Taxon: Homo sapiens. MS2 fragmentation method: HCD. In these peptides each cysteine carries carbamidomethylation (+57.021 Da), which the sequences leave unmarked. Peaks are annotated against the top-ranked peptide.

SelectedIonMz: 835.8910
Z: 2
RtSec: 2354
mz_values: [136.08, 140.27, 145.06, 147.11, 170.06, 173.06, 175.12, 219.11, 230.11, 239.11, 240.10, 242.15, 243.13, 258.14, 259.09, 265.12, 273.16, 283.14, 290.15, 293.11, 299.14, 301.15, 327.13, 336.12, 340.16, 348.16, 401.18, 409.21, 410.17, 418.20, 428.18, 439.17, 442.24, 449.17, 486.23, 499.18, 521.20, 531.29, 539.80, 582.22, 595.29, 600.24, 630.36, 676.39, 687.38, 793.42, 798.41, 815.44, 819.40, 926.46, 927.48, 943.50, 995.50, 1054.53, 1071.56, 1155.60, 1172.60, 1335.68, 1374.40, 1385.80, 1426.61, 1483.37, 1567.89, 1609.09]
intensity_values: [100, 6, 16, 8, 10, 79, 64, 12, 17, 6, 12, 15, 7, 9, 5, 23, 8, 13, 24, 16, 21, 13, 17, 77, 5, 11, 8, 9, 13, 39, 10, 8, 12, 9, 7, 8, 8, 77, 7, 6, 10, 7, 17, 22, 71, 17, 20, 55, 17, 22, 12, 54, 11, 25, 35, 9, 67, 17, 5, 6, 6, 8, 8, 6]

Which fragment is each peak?
- y1 +R, 175.12
- y2 +D, 290.15
- y3 +Q, 418.20
- y4 +L, 531.29
- y5 +V, 630.36
- y6 +G, 687.38
- y7 +Q, 815.44
- y8 +Q, 943.50
- y9 +Q, 1071.56
- y10 +T, 1172.60
- b1 +[Carbamyl]-E, 173.06
- b2 +Y, 336.12
- b3 +Y, 499.18
- b4 +T, 600.24
- y3-NH3, 401.18
- y7-NH3, 798.41
- y8-NH3, 926.46
- y9-NH3, 1054.53
- b4-H2O, 582.22
- a1, 145.06
- int. TQ, 230.11
- int. LQ, 242.15
- int. YT, 265.12
- int. YY-CO, 299.14
- int. YY, 327.13
- int. YYT-H2O, 410.17
- int. YYT, 428.18
- int. TQQQ, 486.23
- Y immonium, 136.08

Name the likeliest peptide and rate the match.
1. [Carbamyl]-EYYTQQQGVLQDR, 99%

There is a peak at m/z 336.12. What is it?
That peak, m/z 336.12, is b2: the first 2 residues (EY), charge 1+.

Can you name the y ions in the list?
y1, y2, y3, y4, y5, y6, y7, y8, y9 and y10.